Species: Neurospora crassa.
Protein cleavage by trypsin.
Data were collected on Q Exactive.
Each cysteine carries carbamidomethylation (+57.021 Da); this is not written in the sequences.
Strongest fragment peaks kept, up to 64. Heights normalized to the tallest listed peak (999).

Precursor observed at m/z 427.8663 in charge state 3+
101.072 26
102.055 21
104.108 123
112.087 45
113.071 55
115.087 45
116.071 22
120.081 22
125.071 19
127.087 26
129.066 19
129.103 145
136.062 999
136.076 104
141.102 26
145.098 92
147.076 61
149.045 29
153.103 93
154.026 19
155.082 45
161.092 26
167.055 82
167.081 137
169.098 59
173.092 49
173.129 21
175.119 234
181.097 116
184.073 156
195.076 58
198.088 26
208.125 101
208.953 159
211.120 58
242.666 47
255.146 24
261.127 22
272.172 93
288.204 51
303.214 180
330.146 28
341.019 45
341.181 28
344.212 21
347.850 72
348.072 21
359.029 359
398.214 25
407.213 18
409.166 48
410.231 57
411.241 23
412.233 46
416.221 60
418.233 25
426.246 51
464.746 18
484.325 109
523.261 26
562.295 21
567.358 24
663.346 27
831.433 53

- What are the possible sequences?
  TAT[+79.9663]PPATSGDKR
Conf.: 95%
Next best: T[+79.9663]ATPPATSGDKR (5%)

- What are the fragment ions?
  175.119 is y1; 303.214 is y2; 145.098 is a2; 416.221 is y8 2+; 831.433 is y8; 173.092 is b2; 112.087 is R-NH3 immonium; 155.082 is b2-H2O; 663.346 is y6; 562.295 is y5; 407.213 is y8-H2O 2+; 464.746 is y9 2+

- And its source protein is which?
  non-specific serine/threonine protein kinase (NCU09202, V5IR68), residues 362 to 373.